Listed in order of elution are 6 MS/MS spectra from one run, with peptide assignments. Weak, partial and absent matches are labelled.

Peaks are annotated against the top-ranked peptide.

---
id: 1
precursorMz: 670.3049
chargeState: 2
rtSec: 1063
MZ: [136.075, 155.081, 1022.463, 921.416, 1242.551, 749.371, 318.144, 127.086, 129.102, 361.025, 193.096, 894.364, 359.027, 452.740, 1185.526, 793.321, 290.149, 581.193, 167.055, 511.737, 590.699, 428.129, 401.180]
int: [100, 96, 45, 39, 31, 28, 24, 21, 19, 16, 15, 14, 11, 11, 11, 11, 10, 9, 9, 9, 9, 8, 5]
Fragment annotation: 127.086 a2, 129.102 y1-18, 136.075 imm Y, 155.081 b2, 290.149 a3, 318.144 b3, 401.180 b4-18, 511.737 y9^2, 749.371 y6, 921.416 y8, 1022.463 y9, 1185.526 y10, 1242.551 y11
Top hit: PGYTGDQTRGC(cam)K, 90%
Chemical formula: C54H86N18O20S | Organism: Equus caballus | Stretches of unproven order: G5-D6, Q7-K12

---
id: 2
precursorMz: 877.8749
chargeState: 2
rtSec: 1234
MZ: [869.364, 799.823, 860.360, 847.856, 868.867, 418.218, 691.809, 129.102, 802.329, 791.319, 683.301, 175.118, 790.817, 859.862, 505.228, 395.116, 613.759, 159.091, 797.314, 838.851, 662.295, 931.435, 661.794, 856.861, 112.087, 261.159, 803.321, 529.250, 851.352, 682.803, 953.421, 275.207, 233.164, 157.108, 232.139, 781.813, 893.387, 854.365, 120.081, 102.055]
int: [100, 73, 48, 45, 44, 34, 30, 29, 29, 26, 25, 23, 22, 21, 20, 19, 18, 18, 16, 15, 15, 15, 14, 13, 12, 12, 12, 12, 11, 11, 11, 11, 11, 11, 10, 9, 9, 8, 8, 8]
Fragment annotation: 102.055 imm E, 112.087 imm R-17, 157.108 y1-18, 159.091 imm W, 175.118 y1, 232.139 y2, 418.218 y3, 682.803 y12-18^2, 691.809 y12^2, 781.813 b15-18^2, 790.817 b15^2, 791.319 b15^2 iso1, 802.329 b8, 868.867 parent-18^2, 869.364 parent-17^2, 953.421 y8
Top hit: GAEDSRADQAANEWGR + a sodium ion in place of a proton (+21.982 Da) (site open), 40%

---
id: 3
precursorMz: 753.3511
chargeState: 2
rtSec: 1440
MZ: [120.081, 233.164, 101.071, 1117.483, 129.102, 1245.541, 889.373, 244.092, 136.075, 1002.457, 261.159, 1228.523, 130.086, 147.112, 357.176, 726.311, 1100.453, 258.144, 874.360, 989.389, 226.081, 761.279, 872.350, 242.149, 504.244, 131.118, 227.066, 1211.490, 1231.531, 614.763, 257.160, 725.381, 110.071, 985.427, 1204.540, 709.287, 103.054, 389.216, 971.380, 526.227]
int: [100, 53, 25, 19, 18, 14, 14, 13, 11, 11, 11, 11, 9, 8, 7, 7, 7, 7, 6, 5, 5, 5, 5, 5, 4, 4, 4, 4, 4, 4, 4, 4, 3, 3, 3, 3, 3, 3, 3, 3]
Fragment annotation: nothing assigned
Top hit: no peptide assigned

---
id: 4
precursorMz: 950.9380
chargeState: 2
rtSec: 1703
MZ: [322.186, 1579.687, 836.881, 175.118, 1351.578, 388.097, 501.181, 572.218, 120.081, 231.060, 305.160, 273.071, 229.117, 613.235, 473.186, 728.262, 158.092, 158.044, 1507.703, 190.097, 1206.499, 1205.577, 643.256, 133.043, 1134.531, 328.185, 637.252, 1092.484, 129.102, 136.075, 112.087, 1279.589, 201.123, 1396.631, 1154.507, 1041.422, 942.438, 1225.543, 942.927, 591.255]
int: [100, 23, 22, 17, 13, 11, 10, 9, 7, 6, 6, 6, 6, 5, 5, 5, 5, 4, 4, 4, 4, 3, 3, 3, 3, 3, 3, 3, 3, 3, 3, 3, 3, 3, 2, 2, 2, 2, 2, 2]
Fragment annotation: 112.087 imm R-17, 120.081 imm F, 133.043 imm C(cam), 158.092 y1-17, 175.118 y1, 201.123 a2, 229.117 b2, 305.160 y2-17, 322.186 y2, 328.185 b3, 836.881 y14^2, 1396.631 y12-17, 1579.687 b14
Top hit: IDVC(cam)PENAEVTLTDFR + a sodium ion in place of a proton (+21.982 Da) (site open), 30%

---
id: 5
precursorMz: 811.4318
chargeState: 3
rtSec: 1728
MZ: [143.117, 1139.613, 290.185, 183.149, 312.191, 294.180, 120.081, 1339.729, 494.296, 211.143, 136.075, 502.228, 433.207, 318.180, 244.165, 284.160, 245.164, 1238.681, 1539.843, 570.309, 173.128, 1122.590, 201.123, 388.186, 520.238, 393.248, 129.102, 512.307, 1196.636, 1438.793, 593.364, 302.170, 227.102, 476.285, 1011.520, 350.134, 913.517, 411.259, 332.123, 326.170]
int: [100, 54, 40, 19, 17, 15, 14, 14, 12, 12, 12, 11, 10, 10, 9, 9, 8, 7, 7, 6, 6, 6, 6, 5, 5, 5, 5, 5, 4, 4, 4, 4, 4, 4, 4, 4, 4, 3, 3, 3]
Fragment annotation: 120.081 imm F, 129.102 y1-18, 136.075 imm Y, 143.117 a1, 173.128 int TV-28, 183.149 int PI-28, 201.123 int TV, 211.143 int PI, 227.102 int PE, 244.165 y2, 284.160 int TVT-18, 290.185 a2, 294.180 int PIT-18, 302.170 int TVT, 312.191 int PIT, 318.180 b2, 326.170 int VPE, 332.123 int FDS-18, 350.134 int FDS, 411.259 int PITV, 433.207 b3, 502.228 b4-18, 512.307 int PITVT, 520.238 b4, 570.309 y10^2, 913.517 y8, 1122.590 y10-17, 1139.613 y10, 1238.681 y11, 1339.729 y12, 1438.793 y13, 1539.843 y14
Top hit: (cam)-LFDSYPITVTVPEVVSRNNPK, 70%

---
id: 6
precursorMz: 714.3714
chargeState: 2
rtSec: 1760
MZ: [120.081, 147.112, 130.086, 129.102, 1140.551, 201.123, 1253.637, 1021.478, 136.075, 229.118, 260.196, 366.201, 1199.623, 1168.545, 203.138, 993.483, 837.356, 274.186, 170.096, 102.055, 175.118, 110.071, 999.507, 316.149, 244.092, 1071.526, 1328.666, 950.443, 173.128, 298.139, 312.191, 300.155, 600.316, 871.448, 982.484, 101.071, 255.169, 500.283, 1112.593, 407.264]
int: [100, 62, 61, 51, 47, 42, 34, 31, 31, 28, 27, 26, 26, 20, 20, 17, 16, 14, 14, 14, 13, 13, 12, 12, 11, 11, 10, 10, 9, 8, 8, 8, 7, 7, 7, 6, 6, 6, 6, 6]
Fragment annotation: 101.071 imm Q, 102.055 imm E, 120.081 imm F, 129.102 y1-18, 130.086 y1-17, 147.112 y1, 201.123 a2, 229.118 b2, 260.196 y2, 298.139 b3-18, 316.149 b3, 407.264 y3, 600.316 y10^2, 837.356 b7, 871.448 y7, 950.443 b8, 982.484 y8-17, 993.483 a9, 999.507 y8, 1021.478 b9, 1112.593 y9, 1140.551 a10, 1168.545 b10, 1199.623 y10, 1328.666 y11
Top hit: VESLQEEIAFLK with a sodium ion in place of a proton (+21.982 Da); the site is not settled, 90%

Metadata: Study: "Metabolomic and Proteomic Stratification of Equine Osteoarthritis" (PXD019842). The sample material stems from Equus caballus. Experimental condition: material: synovial fluid; extract: ProteoMiner depleted. enzyme=trypsin. For these measurements the instrument was Q Exactive.